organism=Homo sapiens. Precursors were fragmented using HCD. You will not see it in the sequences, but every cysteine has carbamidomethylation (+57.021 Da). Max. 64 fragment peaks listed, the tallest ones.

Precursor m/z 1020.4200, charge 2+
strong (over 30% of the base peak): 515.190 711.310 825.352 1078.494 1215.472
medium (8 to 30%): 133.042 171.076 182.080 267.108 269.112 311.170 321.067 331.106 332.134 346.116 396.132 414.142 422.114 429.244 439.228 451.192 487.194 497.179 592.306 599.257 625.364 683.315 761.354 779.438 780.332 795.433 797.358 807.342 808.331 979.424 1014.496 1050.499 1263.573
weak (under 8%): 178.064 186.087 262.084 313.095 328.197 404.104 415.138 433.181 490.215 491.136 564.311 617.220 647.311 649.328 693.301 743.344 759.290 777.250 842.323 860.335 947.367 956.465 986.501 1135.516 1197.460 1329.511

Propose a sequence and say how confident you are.
HEM(+15.99)TPVNPGVGQCCTSSY
P(correct): 99%

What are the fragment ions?
133.04 [imm. C(cam)], 182.08 [y1], 186.09 [int(GQ)], 262.08 [int(CT)], 267.11 [b2], 269.11 [y2], 311.17 [int(PVN)], 321.07 [int(CC)], 346.12 [int(GQC)], 396.13 [b3-18], 404.10 [int(CCT-18)], 414.14 [b3], 422.11 [int(CCT)], 439.23 [int(PGVGQ)], 451.19 [b4-64], 487.19 [a4], 490.22 [b9^2+], 497.18 [b4-18], 515.19 [b4], 564.31 [int(PVNPGV)], 599.26 [int(PGVGQC)], 617.22 [y5], 647.31 [b6-64], 683.32 [a6], 693.30 [b6-18], 711.31 [b6], 761.35 [b7-64], 777.25 [y6], 797.36 [a7], 807.34 [b7-18], 808.33 [b7-17], 825.35 [b7], 979.42 [b9], 1014.50 [b10-64], 1050.50 [a10], 1078.49 [b10], 1135.52 [b11], 1197.46 [y11-18], 1215.47 [y11], 1263.57 [b12], 1329.51 [y12]

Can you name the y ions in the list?
y1, y2, y5, y6, y11 and y12.